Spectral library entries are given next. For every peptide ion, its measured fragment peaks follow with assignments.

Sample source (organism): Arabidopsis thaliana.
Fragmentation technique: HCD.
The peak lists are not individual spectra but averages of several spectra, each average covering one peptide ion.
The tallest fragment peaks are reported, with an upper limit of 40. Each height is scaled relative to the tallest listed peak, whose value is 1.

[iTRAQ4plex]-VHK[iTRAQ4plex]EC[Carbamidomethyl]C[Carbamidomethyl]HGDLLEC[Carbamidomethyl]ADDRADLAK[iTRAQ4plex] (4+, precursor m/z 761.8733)
	110.0713 [0.42] = Imm-H
	145.1082 [0.56] = whole tag
	195.0865 [0.11] = internal-HG
	216.1829 [0.11] = a1
	228.1827 [0.12]
	255.1079 [0.13]
	291.2155 [0.75] = y1
	301.1999 [0.22]
	310.1141 [0.15] = internal-HGD
	343.1727 [0.16] = internal-DRA
	362.2528 [0.54] = y2
	386.2527 [0.12]
	409.2546 [0.79] = y6++
	444.5956 [0.56]
	457.7609 [0.10] = y7-H2O++
	458.1988 [0.25] = internal-ADDR
	466.7674 [1.00] = y7++
	471.2256 [0.11] = b9+++
	475.3372 [0.68] = y3
	506.2669 [0.10]
	537.7751 [0.15]
	584.7411 [0.14]
	590.3628 [0.14] = y4
	606.3045 [0.34]
	639.8149 [0.18] = y10++
	660.3331 [0.11]
	661.3985 [0.22] = y5
	673.3977 [0.13]
	704.3381 [0.10] = y11++
	706.3259 [0.78] = b9++
	782.4756 [0.11] = b4
	788.4274 [0.17]
	817.4668 [0.19]
	817.9224 [0.11]
	831.3790 [0.11]
	903.4469 [0.13] = y15++
	932.5282 [0.13] = y7
	1569.9005 [0.15]
	1768.1067 [0.12]
	1899.5702 [0.14]
Confidence: 0.99

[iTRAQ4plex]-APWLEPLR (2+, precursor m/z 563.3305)
	125.0709 [0.31]
	145.1071 [0.55] = whole tag
	145.1156 [0.39]
	158.0921 [0.19] = y1-NH3
	159.0914 [0.26] = Imm-W
	175.1189 [0.87] = y1
	183.1491 [0.31] = internal-PL-CO
	188.1486 [0.30] = a1
	211.1440 [0.23] = internal-PL
	216.1466 [0.21] = b1
	228.1708 [0.13]
	256.1443 [0.51] = internal-PW-CO
	271.1764 [0.15] = y2-NH3
	272.1752 [0.11]
	284.1393 [0.77] = internal-PW
	291.2150 [0.16]
	368.2289 [0.54] = y3-NH3
	385.2555 [1.00] = y3
	397.2242 [0.25] = internal-PWL
	499.2783 [0.13] = b3
	514.2975 [0.14] = y4
	526.2654 [0.16] = internal-PWLE
	627.3816 [0.39] = y5
	813.4616 [0.28] = y6
	910.5127 [0.63] = y7
	981.5503 [0.32]
Confidence: 0.99

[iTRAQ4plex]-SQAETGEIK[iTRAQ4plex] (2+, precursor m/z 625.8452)
	145.1089 [0.46] = whole tag
	159.0763 [0.04] = internal-TG
	163.1194 [0.14]
	187.0714 [0.05] = internal-GE
	204.1462 [0.19] = a1
	214.1307 [0.05]
	216.0980 [0.05]
	228.1827 [0.05]
	232.1413 [0.30] = b1
	246.1936 [0.07]
	249.1679 [0.04]
	288.1194 [0.07] = internal-ETG
	291.2151 [1.00] = y1
	301.1996 [0.04]
	332.2054 [0.07] = a2
	342.1895 [0.07] = b2-H2O
	360.2005 [0.28] = b2
	403.2420 [0.09] = a3
	404.2990 [0.64] = y2
	431.2374 [0.25] = b3
	515.3314 [0.06] = y3-H2O
	532.2852 [0.04] = a4
	533.3397 [0.05] = y3
	560.2797 [0.15] = b4
	590.3630 [0.19] = y4
	643.3171 [0.04] = b5-H2O
	691.4106 [0.22] = y5
	718.3498 [0.05] = b6
	802.4441 [0.05] = y6-H2O
	820.4562 [0.06] = y6
	847.3901 [0.07] = b7
	891.4902 [0.09] = y7
	1002.5239 [0.04] = y8-NH3
	1088.5706 [0.04]
	1106.5824 [0.12]
Confidence: 0.99

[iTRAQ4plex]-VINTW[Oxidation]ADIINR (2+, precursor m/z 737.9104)
	130.0653 [0.10]
	136.0762 [0.08]
	143.1075 [0.17]
	145.1071 [1.00] = whole tag
	145.1157 [0.77]
	157.0712 [0.07]
	158.0928 [0.19] = y1-NH3
	175.0864 [0.29]
	175.1189 [0.65] = y1
	185.0929 [0.10]
	199.1805 [0.08]
	201.1249 [0.07]
	216.1823 [0.34] = a1
	228.1352 [0.08] = internal-IN
	238.0823 [0.09]
	244.1781 [0.72] = b1
	255.1090 [0.12]
	272.1360 [0.35] = y2-NH3
	274.1193 [0.08] = internal-W[Oxidation]A
	289.1627 [0.10] = y2
	291.2149 [0.28]
	298.1765 [0.14]
	304.1309 [0.08] = internal-TW[Oxidation]
	348.2353 [0.09]
	357.2622 [0.14] = b2
	389.1466 [0.17] = internal-W[Oxidation]AD
	402.2447 [0.19] = y3
	444.5808 [0.12]
	445.7218 [0.07]
	471.3039 [0.20] = b3
	490.1943 [0.09] = internal-TW[Oxidation]AD
	515.3305 [0.85] = y4
	554.3433 [0.12] = b4-H2O
	572.3533 [0.08] = b4
	630.3542 [0.14] = y5
	701.3982 [0.16] = y6
	903.4619 [0.08] = y7
	1101.5315 [0.07] = y9-NH3
	1231.6428 [0.08] = y10
	1330.7054 [0.08]
Confidence: 0.99